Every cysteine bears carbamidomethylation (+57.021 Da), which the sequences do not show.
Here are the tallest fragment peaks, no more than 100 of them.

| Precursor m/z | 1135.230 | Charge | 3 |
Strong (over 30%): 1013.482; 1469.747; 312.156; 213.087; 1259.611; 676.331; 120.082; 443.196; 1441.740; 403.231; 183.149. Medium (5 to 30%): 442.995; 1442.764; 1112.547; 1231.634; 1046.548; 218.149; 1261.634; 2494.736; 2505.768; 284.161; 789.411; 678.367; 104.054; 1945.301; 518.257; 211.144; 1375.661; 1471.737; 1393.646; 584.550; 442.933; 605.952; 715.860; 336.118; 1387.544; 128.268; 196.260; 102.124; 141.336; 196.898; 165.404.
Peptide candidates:
1. RFNFLYGDVFPIPDVMVSEMGSLIGTDGQAK	very likely
PTMs: none
Backbone bonds with an ion: 12 of 30
Observed mass: 3402.668 Da
Order taken from the database: R1-L5, Y6-D8, P11-I12, P13-V17, S18-M20, G21-L23, G25-T26, G28-Q29, A30-K31
Explained peaks: 1013.482 -> b8; 1469.747 -> b12; 312.156 -> int PDV; 213.087 -> int PD; 1259.611 -> b10; 676.331 -> y7; 120.082 -> imm(F); 443.196 -> int PDVM; 403.231 -> y4; 183.149 -> int PI-CO; 1112.547 -> b9; 1046.548 -> y11; 218.149 -> y2; 789.411 -> y8; 678.367 -> b5; 104.054 -> imm(M); 518.257 -> y5; 211.144 -> int PI; 1375.661 -> y14-H2O; 1393.646 -> y14; 336.118 -> int YGD

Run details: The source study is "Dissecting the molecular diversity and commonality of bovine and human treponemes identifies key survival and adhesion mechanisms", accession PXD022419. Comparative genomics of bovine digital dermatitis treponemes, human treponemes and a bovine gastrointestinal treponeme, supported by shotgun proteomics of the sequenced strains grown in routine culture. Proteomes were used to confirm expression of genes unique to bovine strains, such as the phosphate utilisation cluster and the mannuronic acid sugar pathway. Sample details: material: cell pellet. Proteins were subjected to digestion with trypsin. The instrument used was Q Exactive.